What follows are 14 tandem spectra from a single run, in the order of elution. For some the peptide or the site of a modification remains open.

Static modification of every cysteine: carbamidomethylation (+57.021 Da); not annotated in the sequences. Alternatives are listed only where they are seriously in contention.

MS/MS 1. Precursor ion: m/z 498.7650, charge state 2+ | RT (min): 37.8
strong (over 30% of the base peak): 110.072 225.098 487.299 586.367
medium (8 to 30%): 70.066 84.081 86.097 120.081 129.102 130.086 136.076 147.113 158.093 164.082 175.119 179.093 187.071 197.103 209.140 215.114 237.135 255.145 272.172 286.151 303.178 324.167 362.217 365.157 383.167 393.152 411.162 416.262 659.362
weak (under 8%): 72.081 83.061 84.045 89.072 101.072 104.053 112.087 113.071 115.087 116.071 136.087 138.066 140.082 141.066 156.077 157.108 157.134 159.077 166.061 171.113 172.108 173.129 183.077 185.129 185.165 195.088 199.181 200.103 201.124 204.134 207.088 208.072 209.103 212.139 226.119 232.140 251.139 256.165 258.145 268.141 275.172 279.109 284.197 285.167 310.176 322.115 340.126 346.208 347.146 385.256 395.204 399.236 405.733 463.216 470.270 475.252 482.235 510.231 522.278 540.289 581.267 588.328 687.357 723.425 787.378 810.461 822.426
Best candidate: ADSHVAIAGR
Reliability: 99%
Modified residues: none
Molecular formula: C41H69N15O14
Termini: one end was not made by the enzyme
What each peak is: imm V = 72.081, imm L/I = 86.097, imm H = 110.072, imm R-NH3 = 112.087, y1-H2O = 157.108, internal-AI-CO = 157.134, y1-NH3 = 158.093, a2 = 159.077, internal-VA = 171.113, y1 = 175.119, internal-AI = 185.129, b2 = 187.071, internal-SH-CO = 197.103, internal-SH-H2O = 207.088, internal-HV-CO = 209.140, y2-NH3 = 215.114, internal-SH = 225.098, y2 = 232.140, internal-HV = 237.135, internal-AIA = 256.165, internal-VAI = 284.197, y3-H2O = 285.167, y3-NH3 = 286.151, y3 = 303.178, internal-DSH-H2O = 322.115, internal-SHV = 324.167, internal-DSH = 340.126, y7++ = 362.217, a4 = 383.167, b4-H2O = 393.152, internal-SHVA = 395.204, y4-NH3 = 399.236, y8++ = 405.733, b4 = 411.162, y4 = 416.262, y5-NH3 = 470.270, a5 = 482.235, y5 = 487.299, b5 = 510.231, b6 = 581.267, y6 = 586.367, y7 = 723.425, y8 = 810.461

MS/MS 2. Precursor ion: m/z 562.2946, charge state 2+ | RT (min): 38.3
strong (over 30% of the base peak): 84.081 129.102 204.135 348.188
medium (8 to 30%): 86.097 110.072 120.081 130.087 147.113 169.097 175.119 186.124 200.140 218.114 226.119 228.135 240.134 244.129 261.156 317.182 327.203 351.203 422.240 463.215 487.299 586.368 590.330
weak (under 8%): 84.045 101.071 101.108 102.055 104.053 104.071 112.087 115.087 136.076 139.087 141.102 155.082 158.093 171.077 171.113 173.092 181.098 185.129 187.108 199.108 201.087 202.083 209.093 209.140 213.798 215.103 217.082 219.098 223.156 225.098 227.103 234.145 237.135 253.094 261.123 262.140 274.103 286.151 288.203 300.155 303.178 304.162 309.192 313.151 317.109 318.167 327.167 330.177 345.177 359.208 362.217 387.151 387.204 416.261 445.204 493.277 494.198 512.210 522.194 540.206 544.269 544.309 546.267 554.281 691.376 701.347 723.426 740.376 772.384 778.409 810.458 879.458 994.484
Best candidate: KDTSTPAAFGK via the M+1 peak
Reliability: 99%
Modified residues: none
Molecular formula: C49H79N13O17
What each peak is: imm K-NH3 = 84.081, a1 = 101.108, imm F = 120.081, y1-H2O = 129.102, y1-NH3 = 130.087, y1 = 147.113, y2-H2O = 186.124, y2-NH3 = 187.108, y2 = 204.135, b2-H2O = 226.119, b2-NH3 = 227.103, internal-PAA = 240.134, b2 = 244.129, a3 = 317.182, b3-H2O = 327.167, b3 = 345.177, y3 = 351.203, internal-PAAF = 387.204, y4 = 422.240, y5 = 493.277, y6 = 590.330, y7 = 691.376, b7 = 701.347, b8 = 772.384, y8 = 778.409, y9 = 879.458, y10 = 994.484

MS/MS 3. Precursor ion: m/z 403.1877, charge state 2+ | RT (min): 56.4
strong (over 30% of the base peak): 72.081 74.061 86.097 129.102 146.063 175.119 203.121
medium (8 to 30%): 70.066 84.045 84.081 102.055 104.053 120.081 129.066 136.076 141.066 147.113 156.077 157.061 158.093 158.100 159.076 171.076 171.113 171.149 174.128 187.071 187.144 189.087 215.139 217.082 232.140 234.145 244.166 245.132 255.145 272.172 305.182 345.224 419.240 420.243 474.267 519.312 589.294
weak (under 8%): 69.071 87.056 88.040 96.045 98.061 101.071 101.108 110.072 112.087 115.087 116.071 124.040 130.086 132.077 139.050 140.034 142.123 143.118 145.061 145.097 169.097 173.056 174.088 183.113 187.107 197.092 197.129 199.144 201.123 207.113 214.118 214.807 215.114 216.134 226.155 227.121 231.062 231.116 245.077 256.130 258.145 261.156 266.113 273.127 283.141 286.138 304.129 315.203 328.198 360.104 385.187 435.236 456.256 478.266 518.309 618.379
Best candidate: TDDELGR
Reliability: 75%
What each peak is: a1 = 74.061, imm E-H2O = 84.045, imm L/I = 86.097, imm D = 88.040, imm E = 102.055, imm R-NH3 = 112.087, y1-NH3 = 158.093, y1 = 175.119, a2 = 189.087, y2-NH3 = 215.114, b2 = 217.082, y2 = 232.140, y3-NH3 = 328.198, y3 = 345.224, internal-DDE = 360.104, y4-H2O = 456.256, y4 = 474.267, y5 = 589.294

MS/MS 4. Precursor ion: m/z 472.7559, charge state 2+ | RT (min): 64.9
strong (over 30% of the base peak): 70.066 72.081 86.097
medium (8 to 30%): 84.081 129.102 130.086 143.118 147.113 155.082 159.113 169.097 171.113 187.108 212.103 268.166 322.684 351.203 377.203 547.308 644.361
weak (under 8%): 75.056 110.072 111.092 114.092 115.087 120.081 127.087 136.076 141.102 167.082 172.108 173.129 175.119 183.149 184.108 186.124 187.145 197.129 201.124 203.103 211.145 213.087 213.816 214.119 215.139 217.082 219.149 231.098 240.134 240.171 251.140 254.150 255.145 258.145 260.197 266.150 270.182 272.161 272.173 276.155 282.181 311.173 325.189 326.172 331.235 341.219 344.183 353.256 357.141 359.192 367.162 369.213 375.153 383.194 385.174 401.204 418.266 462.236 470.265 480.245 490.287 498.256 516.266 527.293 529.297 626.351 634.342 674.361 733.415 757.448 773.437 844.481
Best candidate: PNVSESALK
Reliability: 90%
Modified residues: none
Molecular formula: C40H69N11O15
From protein: DNA-directed RNA polymerase subunit beta (rpoB, Q932F8)
Termini: one end was not made by the enzyme
What each peak is: imm P = 70.066, imm V = 72.081, imm K-NH3 = 84.081, imm L/I = 86.097, y1-H2O = 129.102, y1-NH3 = 130.086, y1 = 147.113, internal-VS-CO = 159.113, internal-VS-H2O = 169.097, a2 = 184.108, internal-NV-CO = 186.124, internal-VS = 187.108, y4-NH3++ = 201.124, b2 = 212.103, internal-NV = 214.119, internal-SE = 217.082, internal-SAL-H2O = 254.150, y2 = 260.197, internal-SAL = 272.161, b3 = 311.173, y3 = 331.235, internal-SESA = 375.153, internal-ESAL = 401.204, y4 = 418.266, y5-H2O = 529.297, y5 = 547.308, y6 = 634.342, y7 = 733.415

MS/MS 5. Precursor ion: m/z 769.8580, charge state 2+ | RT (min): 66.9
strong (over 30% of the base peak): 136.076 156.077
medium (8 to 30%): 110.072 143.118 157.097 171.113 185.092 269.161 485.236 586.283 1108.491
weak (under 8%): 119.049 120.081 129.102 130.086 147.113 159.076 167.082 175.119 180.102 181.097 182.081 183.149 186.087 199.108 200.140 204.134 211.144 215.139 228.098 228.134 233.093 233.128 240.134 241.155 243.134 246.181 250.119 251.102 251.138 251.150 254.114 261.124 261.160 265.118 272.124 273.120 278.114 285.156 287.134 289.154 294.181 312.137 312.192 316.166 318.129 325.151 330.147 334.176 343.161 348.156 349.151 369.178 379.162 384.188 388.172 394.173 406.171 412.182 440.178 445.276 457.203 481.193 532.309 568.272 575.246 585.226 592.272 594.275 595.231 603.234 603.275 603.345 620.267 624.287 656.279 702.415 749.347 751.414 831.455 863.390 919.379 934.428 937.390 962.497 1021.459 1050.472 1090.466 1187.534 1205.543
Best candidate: GIYPSSANYTTDLH
Reliability: 99%
Modified residues: none
Molecular formula: C68H99N17O24
From protein: Glucose-6-phosphate isomerase (pgi, P64194)
Termini: one end was not made by the enzyme
What each peak is: imm H = 110.072, imm Y = 136.076, a2 = 143.118, y1 = 156.077, internal-PS-CO = 157.097, internal-SA = 159.076, internal-PS-H2O = 167.082, b2 = 171.113, internal-PS = 185.092, internal-AN = 186.087, internal-YP-CO = 233.128, internal-NY-CO = 250.119, y2-H2O = 251.150, internal-PSS-H2O = 254.114, internal-YP = 261.124, internal-YT = 265.118, y2 = 269.161, internal-PSS = 272.124, internal-SAN = 273.120, internal-NY = 278.114, b3-H2O = 316.166, internal-TTD = 318.129, internal-YPS-H2O = 330.147, b3 = 334.176, internal-PSSA = 343.161, internal-YPS = 348.156, internal-ANY = 349.151, internal-NYT = 379.162, y3 = 384.188, internal-PSSAN = 457.203, internal-YTTD = 481.193, y4 = 485.236, y5-H2O = 568.272, y5 = 586.283, y11-H2O++ = 594.275, y11++ = 603.275, internal-PSSANY = 620.267, y6 = 749.347, y7 = 863.390, y8 = 934.428, y9 = 1021.459, y10 = 1108.491, y11-H2O = 1187.534, y11 = 1205.543

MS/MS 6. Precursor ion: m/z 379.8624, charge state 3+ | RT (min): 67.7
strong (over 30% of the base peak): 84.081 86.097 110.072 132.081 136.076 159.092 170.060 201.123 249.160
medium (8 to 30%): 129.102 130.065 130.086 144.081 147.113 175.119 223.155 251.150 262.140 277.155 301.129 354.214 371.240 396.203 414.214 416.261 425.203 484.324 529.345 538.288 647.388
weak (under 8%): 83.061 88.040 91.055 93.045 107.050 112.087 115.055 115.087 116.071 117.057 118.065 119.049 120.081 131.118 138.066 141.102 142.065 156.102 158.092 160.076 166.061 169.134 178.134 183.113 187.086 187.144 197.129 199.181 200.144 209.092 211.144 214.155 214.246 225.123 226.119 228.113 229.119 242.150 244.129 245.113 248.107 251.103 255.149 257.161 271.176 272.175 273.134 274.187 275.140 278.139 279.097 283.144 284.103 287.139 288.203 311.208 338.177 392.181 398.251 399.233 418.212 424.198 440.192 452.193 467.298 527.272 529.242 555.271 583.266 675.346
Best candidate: WLYHLYDK
Reliability: 95%
Modified residues: none
Molecular formula: C57H76N12O13
Termini: one end was not made by the enzyme
What each peak is: imm K-NH3 = 84.081, imm L/I = 86.097, imm D = 88.040, imm H = 110.072, y1-H2O = 129.102, y1-NH3 = 130.086, imm Y = 136.076, y1 = 147.113, imm W = 159.092, y2-H2O = 244.129, y2-NH3 = 245.113, y2 = 262.140, a2 = 272.175, y5++ = 338.177, internal-LYD = 392.181, internal-LYH = 414.214, y3 = 425.203, internal-HLYD = 529.242, y4 = 538.288, y5 = 675.346

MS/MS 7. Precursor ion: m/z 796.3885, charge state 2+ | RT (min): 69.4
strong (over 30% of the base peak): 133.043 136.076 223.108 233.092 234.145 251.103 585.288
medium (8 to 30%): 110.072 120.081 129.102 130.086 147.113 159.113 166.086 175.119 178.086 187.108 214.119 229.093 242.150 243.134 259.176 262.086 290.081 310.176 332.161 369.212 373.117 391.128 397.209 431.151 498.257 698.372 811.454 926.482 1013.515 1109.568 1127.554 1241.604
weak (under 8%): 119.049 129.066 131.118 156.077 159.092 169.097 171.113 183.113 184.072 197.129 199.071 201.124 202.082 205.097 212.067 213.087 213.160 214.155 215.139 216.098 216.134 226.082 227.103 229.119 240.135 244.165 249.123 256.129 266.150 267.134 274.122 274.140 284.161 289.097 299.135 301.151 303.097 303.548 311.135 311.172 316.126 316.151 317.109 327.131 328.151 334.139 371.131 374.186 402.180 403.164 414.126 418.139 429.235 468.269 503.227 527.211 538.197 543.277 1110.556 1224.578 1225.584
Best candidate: YSVNNSDLLSTYSK via the M+1 peak
Reliability: 99%
Modified residues: none
Molecular formula: C69H107N17O26
What each peak is: y1-H2O = 129.102, y1-NH3 = 130.086, imm Y = 136.076, y1 = 147.113, internal-SV-CO = 159.113, internal-SV-H2O = 169.097, internal-LS-H2O = 183.113, internal-NS-H2O = 184.072, internal-SV = 187.108, internal-LS = 201.124, internal-NS = 202.082, internal-VN = 214.119, y2-H2O = 216.134, a2 = 223.108, internal-NN = 229.093, internal-DL = 229.119, b2-H2O = 233.092, y2 = 234.145, b2 = 251.103, internal-SVN = 301.151, internal-NNS = 316.126, internal-SDL = 316.151, internal-NSD = 317.109, b3-H2O = 332.161, y3 = 397.209, internal-SDLL = 429.235, internal-NNSD = 431.151, y4 = 498.257, y5 = 585.288, y6 = 698.372, y7 = 811.454, y8 = 926.482, y9 = 1013.515, y10 = 1127.554, y11-NH3 = 1224.578, y11-NH3 isotope = 1225.584, y11 = 1241.604

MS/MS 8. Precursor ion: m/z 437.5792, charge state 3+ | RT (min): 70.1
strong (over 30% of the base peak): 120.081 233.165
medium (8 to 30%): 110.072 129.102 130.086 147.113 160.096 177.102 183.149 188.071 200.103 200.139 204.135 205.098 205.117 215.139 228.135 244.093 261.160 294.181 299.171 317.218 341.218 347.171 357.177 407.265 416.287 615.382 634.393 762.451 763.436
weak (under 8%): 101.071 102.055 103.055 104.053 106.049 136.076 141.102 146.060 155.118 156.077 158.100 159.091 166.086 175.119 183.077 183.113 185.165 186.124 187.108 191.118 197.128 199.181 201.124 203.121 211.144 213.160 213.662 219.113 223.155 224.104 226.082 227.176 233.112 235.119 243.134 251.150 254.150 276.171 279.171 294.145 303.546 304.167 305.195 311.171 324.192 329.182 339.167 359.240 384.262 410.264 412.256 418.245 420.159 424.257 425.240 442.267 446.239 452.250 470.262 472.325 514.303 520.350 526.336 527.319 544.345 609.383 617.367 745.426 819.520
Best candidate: GFEGTPIHIIAR
Reliability: 65%
What each peak is: imm E = 102.055, imm H = 110.072, imm F = 120.081, y1 = 175.119, a2 = 177.102, b2 = 205.098, y5++ = 305.195, y3 = 359.240, y7++ = 410.264, y4 = 472.325, y5 = 609.383, y7 = 819.520

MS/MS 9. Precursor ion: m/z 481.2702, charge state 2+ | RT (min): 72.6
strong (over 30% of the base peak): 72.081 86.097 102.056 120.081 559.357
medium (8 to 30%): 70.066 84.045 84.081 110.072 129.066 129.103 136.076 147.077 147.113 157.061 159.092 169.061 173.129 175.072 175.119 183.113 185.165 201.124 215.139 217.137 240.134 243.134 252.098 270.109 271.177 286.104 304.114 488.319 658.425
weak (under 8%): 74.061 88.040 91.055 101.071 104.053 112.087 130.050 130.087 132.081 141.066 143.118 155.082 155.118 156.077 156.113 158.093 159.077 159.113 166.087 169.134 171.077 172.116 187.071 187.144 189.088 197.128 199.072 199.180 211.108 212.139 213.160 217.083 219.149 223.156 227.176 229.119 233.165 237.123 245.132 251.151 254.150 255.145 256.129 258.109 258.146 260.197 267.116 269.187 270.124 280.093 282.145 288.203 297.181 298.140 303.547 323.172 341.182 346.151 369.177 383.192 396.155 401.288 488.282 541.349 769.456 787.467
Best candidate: SSEVASILR
Reliability: 99%
Modified residues: none
Molecular formula: C40H72N12O15
From protein: Large ribosomal subunit protein uL13 (rplM, Q99S51)
Termini: one end was not made by the enzyme
What each peak is: imm V = 72.081, imm E-H2O = 84.045, imm L/I = 86.097, imm E = 102.056, imm R-NH3 = 112.087, a2 = 147.077, b2-H2O = 157.061, y1-NH3 = 158.093, b2 = 175.072, y1 = 175.119, internal-VAS-H2O = 240.134, internal-VAS = 258.146, y2-NH3 = 271.177, b3-H2O = 286.104, y2 = 288.203, b3 = 304.114, y3 = 401.288, y4 = 488.319, y5-H2O = 541.349, y5 = 559.357, y6 = 658.425, y7-H2O = 769.456, y7 = 787.467

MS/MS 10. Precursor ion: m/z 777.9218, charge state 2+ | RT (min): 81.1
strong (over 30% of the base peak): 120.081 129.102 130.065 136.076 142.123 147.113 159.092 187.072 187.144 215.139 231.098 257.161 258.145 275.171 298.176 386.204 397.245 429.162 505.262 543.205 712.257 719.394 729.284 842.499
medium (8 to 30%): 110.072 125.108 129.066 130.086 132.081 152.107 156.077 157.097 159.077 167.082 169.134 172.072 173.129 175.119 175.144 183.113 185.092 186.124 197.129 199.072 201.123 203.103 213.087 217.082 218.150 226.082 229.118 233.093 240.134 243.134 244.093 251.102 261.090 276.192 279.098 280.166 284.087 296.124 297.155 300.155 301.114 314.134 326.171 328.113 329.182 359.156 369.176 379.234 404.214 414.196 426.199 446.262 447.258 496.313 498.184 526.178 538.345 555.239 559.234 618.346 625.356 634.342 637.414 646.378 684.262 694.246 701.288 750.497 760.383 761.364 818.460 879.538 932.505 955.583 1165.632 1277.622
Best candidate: GENGELIPVTVVEAK
Reliability: 90%
Modified residues: none
Molecular formula: C68H115N17O24
From protein: Large ribosomal subunit protein uL3 (rplC, P60448)
Termini: one end was not made by the enzyme
What each peak is: y1-H2O = 129.102, y1-NH3 = 130.086, y1 = 147.113, a2 = 159.077, b2 = 187.072, y2-NH3 = 201.123, y2 = 218.150, b3-NH3 = 284.087, b3 = 301.114, y3-H2O = 329.182, y4 = 446.262, y6 = 646.378, y8 = 842.499, y9 = 955.583

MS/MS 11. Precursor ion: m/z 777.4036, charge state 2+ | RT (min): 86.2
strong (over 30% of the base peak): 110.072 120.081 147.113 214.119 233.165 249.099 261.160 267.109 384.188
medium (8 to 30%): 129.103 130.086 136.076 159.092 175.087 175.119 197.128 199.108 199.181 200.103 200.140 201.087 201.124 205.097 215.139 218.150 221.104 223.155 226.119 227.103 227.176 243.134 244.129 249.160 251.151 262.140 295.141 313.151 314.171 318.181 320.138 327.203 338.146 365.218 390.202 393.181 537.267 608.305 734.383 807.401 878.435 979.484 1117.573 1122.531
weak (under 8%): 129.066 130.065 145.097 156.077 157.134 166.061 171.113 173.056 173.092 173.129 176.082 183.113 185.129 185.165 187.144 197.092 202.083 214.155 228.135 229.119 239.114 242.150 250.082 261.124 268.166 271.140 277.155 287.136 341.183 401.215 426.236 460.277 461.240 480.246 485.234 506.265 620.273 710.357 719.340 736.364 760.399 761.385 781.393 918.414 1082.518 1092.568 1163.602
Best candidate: FLEALTAAQAGDFAK via the M+1 peak
Reliability: 99%
Modified residues: none
Molecular formula: C71H109N17O22
What each peak is: imm F = 120.081, y1-H2O = 129.103, y1-NH3 = 130.086, y1 = 147.113, y2-H2O = 200.140, y2-NH3 = 201.124, y2 = 218.150, internal-TAA-H2O = 226.119, a2 = 233.165, internal-TAA = 244.129, b2 = 261.160, internal-AAQ = 271.140, internal-LEA = 314.171, y3 = 365.218, b3 = 390.202, b4 = 461.240, y4 = 480.246, y5 = 537.267, y6 = 608.305, y7-NH3 = 719.340, y7 = 736.364, y8 = 807.401, y9 = 878.435, y10 = 979.484, y11 = 1092.568, y12 = 1163.602

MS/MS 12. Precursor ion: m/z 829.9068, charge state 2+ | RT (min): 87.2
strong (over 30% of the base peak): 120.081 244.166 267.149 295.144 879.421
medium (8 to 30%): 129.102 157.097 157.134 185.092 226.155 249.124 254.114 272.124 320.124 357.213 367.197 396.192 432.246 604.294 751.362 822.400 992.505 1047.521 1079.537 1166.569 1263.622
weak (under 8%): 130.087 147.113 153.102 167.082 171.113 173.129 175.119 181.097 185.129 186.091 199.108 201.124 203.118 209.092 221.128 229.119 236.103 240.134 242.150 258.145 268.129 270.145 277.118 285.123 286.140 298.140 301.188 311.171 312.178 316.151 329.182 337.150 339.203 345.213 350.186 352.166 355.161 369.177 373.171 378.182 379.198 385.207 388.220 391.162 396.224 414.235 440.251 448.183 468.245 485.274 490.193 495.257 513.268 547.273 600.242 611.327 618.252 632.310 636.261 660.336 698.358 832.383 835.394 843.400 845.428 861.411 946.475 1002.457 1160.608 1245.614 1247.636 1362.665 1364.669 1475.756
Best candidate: FFTPSSIGAFGDSTPK
Reliability: 99%
Modified residues: none
Molecular formula: C77H111N17O24
From protein: Uncharacterized epimerase/dehydratase SAV0553 (SAV0553, Q99W56)
Termini: one end was not made by the enzyme
What each peak is: imm F = 120.081, y1-H2O = 129.102, y1-NH3 = 130.087, y1 = 147.113, internal-PS-CO = 157.097, internal-PS-H2O = 167.082, internal-IG = 171.113, internal-SI-CO = 173.129, internal-TP-H2O = 181.097, internal-PS = 185.092, internal-TP = 199.108, internal-SI = 201.124, internal-FT-CO = 221.128, y2-H2O = 226.155, internal-SIG-H2O = 240.134, internal-IGA = 242.150, y2 = 244.166, internal-FT = 249.124, internal-PSS-H2O = 254.114, internal-SIG = 258.145, a2 = 267.149, internal-TPS-H2O = 268.129, internal-PSS = 272.124, internal-TPS = 286.140, b2 = 295.144, internal-FGD = 320.124, internal-SIGA = 329.182, y3 = 345.213, internal-TPSS = 373.171, b3-H2O = 378.182, internal-PSSI = 385.207, internal-AFGD = 391.162, b3 = 396.192, y4-H2O = 414.235, y4 = 432.246, internal-PSSIGA = 513.268, y5 = 547.273, y6 = 604.294, y13++ = 632.310, y7 = 751.362, y8 = 822.400, y9-H2O = 861.411, y9 = 879.421, y10 = 992.505, y11 = 1079.537, y12 = 1166.569, y13-H2O = 1245.614, y13 = 1263.622, y14 = 1364.669

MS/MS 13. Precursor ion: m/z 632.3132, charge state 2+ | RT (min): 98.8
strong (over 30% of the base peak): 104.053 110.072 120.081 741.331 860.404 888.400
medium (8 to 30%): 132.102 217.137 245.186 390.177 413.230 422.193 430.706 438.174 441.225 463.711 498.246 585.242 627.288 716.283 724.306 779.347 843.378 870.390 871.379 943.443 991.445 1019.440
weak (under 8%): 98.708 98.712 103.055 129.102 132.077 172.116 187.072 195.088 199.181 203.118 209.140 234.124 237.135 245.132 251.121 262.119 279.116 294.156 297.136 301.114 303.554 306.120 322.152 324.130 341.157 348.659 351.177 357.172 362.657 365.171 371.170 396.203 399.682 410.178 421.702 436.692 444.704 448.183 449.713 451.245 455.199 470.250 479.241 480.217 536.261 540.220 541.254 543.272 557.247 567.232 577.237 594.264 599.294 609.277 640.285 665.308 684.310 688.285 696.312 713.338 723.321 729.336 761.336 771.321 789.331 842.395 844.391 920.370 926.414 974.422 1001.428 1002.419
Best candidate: FGVHGENFMIL
Reliability: 99%
Modified residues: none
Molecular formula: C59H86N14O15S
From protein: Small ribosomal subunit protein uS4 (rpsD, P66562)
Termini: one end was not made by the enzyme
What each peak is: imm M = 104.053, imm H = 110.072, imm F = 120.081, y1 = 132.102, internal-GE = 187.072, internal-HG = 195.088, internal-VH-CO = 209.140, internal-MI-CO = 217.137, internal-NF-CO = 234.124, internal-VH = 237.135, internal-MI = 245.132, y2 = 245.186, internal-FM-CO = 251.121, internal-NF = 262.119, internal-FM = 279.116, internal-GVH = 294.156, internal-GEN = 301.114, internal-HGE-H2O = 306.120, internal-HGE = 324.130, internal-GVHG = 351.177, b7-NH3++ = 362.657, b7++ = 371.170, a4 = 413.230, internal-HGEN = 438.174, b4 = 441.225, b8++ = 444.704, internal-GENF = 448.183, a5 = 470.250, b5 = 498.246, a6 = 599.294, b6-H2O = 609.277, b6 = 627.288, a7 = 713.338, b7-H2O = 723.321, b7-NH3 = 724.306, b7 = 741.331, a8 = 860.404, b8-H2O = 870.390, b8-NH3 = 871.379, b8 = 888.400, y8-NH3 = 943.443, a9 = 991.445, b9-H2O = 1001.428, b9-NH3 = 1002.419, b9 = 1019.440

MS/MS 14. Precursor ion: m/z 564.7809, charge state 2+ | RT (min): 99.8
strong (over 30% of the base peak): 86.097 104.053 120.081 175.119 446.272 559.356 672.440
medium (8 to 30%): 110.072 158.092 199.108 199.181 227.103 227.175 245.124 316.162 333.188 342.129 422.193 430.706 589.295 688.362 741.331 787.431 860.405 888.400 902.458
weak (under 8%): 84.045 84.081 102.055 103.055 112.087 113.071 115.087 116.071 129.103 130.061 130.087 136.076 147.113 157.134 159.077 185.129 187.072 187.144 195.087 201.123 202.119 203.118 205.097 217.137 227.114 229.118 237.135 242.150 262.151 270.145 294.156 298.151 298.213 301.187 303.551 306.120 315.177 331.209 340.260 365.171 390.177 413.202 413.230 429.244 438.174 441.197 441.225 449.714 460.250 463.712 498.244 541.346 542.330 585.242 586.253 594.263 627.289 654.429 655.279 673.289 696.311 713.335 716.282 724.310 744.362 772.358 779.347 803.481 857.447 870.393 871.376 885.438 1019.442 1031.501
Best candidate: PEDVVEEGVR
Reliability: 99%
Modified residues: none
Molecular formula: C47H77N13O19
From protein: Transketolase (tkt, P66962)
Termini: one end was not made by the enzyme
What each peak is: imm E-H2O = 84.045, imm E = 102.055, imm R-NH3 = 112.087, y1-NH3 = 158.092, y1 = 175.119, a2 = 199.108, b2 = 227.103, y3 = 331.209, b3 = 342.129, a4 = 413.202, b4 = 441.197, y4 = 460.250, y5 = 589.295, y6 = 688.362, y7 = 787.431, y8-NH3 = 885.438, y8 = 902.458, y9 = 1031.501

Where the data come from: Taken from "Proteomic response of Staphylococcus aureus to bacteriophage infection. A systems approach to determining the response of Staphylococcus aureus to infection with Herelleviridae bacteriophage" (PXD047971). Origin (species): Staphylococcus aureus. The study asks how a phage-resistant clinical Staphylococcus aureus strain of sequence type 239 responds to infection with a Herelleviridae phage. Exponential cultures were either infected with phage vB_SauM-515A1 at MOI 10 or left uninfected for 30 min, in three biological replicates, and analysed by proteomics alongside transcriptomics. Sample details: strain: SA191REV (sequence type 239); material: cells; medium: LB. Peptides were produced with trypsin as the protease. Measurements were performed with Q Exactive HF as the instrument.